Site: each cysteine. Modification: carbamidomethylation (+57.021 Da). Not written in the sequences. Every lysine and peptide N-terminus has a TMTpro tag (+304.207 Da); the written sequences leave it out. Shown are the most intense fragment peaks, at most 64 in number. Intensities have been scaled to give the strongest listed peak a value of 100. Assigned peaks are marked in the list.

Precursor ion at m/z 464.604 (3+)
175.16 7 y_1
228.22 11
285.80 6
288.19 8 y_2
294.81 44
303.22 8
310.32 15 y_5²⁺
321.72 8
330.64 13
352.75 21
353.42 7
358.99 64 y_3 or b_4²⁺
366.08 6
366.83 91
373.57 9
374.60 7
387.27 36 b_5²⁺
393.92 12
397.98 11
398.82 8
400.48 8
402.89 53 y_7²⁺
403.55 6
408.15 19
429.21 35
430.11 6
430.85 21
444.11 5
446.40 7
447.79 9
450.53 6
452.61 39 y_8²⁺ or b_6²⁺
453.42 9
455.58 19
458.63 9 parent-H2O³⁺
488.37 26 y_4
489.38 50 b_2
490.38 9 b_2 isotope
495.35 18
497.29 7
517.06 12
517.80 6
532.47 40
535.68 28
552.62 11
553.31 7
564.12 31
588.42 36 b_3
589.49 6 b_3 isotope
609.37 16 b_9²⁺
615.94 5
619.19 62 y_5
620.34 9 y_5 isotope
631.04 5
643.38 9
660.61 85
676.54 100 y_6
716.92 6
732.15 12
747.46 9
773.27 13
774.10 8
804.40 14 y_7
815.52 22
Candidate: ALVQGMEAIR
Reliability: 0.99
Could also be: none in contention
Mods: only the fixed ones | Formula: C54[13C]7H107N15[15N]2O17S | Monoisotopic mass: 1390.7927 Da | Intensity explained: 43% | Cleavages seen: 7 of 9 | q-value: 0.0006 | Protein: Indoleamine 2,3-dioxygenase 2 (Ido2, Q8R0V5) | Observed mass: 1390.790 Da

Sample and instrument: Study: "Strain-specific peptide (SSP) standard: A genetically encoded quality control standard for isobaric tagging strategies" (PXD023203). Organism: Mus musculus. A TMTpro 16-plex reference sample built from liver proteomes of eight genetically divergent mouse strains serves as a standard to measure reporter-ion interference, using peptides carrying strain-specific missense variants. The same mixed standard was injected in triplicate with three acquisition methods (high-resolution MS2, SPS-MS3, real-time-search MS3), each with and without FAIMS ion mobility. Protein digestion was performed with trypsin. The measurements used Orbitrap Eclipse as the mass spectrometer and CID for fragmentation. MS2 resolution: low (0.5 m/z tolerance).